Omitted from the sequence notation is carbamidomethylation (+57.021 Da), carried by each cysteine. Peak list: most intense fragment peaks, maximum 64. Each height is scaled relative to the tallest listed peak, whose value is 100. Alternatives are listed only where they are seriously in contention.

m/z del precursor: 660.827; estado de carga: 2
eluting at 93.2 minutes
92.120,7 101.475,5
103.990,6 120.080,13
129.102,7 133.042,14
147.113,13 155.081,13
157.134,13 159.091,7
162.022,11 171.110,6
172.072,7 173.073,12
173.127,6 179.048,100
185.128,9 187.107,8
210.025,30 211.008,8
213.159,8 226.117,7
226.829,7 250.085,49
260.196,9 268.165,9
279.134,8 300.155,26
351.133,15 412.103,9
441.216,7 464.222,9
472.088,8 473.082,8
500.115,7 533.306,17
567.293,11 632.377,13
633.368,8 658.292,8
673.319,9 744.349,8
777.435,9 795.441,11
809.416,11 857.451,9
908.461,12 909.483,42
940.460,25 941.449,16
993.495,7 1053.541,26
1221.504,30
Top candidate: ALDVGSGSGILTAC, near certain
Elemental formula: C54H93N15O21S; Explained intensity: 32%; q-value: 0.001; Taxon: Homo sapiens; Neutral mass: 1319.639 Da; Residues the ladder does not order: A1-L2, V4-G9
Ion assignments:
- y1, 179.05
- y2, 250.09
- y3, 351.13
- y4, 464.22
- b2, 185.13
- b3, 300.16
- b9, 744.35
- a2, 157.13
- C(cam) immonium, 133.04

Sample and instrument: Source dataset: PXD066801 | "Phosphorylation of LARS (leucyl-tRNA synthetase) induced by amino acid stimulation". The biological material was derived from Homo sapiens. Recorded for this sample: strain: HEK293T; material: cells; genotype: overexpression of FLAG-tagged LARS; extract: anti-FLAG affinity purification, in-gel digest of LARS band. Protease for the digest: trypsin. The data come from Orbitrap Eclipse.